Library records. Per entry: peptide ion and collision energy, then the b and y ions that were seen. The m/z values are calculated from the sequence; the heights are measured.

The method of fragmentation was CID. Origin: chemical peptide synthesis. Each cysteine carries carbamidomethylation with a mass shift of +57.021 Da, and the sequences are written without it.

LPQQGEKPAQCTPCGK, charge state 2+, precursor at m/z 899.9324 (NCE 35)
• 339.203|2 [b3]
• 364.165|4 [y3]
• 461.199|33 [y8^2]
• 461.218|33 [y4]
• 467.261|6 [b4]
• 475.259|1 [b9^2]
• 524.283|3 [b5]
• 539.288|1 [b10^2]
• 562.265|7 [y5]
• 573.773|1 [y10^2]
• 619.303|1 [b11^2]
• 638.295|1 [y11^2]
• 653.325|16 [b6]
• 666.805|2 [y12^2]
• 669.827|1 [b12^2]
• 722.296|25 [y6]
• 730.835|8 [y13^2]
• 781.420|37 [b7]
• 794.864|17 [y14^2]
• 798.369|4 [b14^2]
• 826.880|2 [b15^2]
• 843.390|64 [y15^2]
• 850.355|10 [y7]
• 878.473|4 [b8]
• 921.392|2 [y8]
• 949.510|8 [b9]
• 1018.444|100 [y9]
• 1077.569|8 [b10]
• 1146.539|34 [y10]
• 1237.599|8 [b11]
• 1275.582|8 [y11]
• 1332.604|22 [y12]
• 1338.647|43 [b12]
• 1435.700|1 [b13]
• 1460.662|9 [y13]
• 1588.721|3 [y14]
• 1595.730|2 [b14]
• 1652.752|1 [b15]
• 1685.773|1 [y15]

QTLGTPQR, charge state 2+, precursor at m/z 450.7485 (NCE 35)
• 175.119|3 [y1]
• 230.114|7 [b2]
• 251.143|1 [y4^2]
• 303.178|1 [y2]
• 336.195|12 [y6^2]
• 343.198|3 [b3]
• 400.219|100 [b4]
• 400.230|100 [y3]
• 501.267|11 [b5]
• 501.278|11 [y4]
• 558.299|21 [y5]
• 598.320|1 [b6]
• 671.383|16 [y6]
• 726.378|1 [b7]
• 772.431|1 [y7]

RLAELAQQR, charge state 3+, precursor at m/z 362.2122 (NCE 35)
• 152.092|1 [y2^2]
• 171.118|1 [b3^2]
• 175.119|4 [y1]
• 216.122|14 [y3^2]
• 235.640|2 [b4^2]
• 251.640|29 [y4^2]
• 270.192|1 [b2]
• 292.182|19 [b5^2]
• 303.178|25 [y2]
• 308.182|16 [y5^2]
• 327.700|88 [b6^2]
• 341.230|4 [b3]
• 372.704|1 [y6^2]
• 391.730|16 [b7^2]
• 408.222|1 [y7^2]
• 431.236|100 [y3]
• 455.759|4 [b8^2]
• 464.764|1 [y8^2]
• 470.272|42 [b4]
• 502.273|33 [y4]
• 583.356|59 [b5]
• 615.357|2 [y5]
• 654.393|8 [b6]
• 744.400|1 [y6]
• 782.452|1 [b7]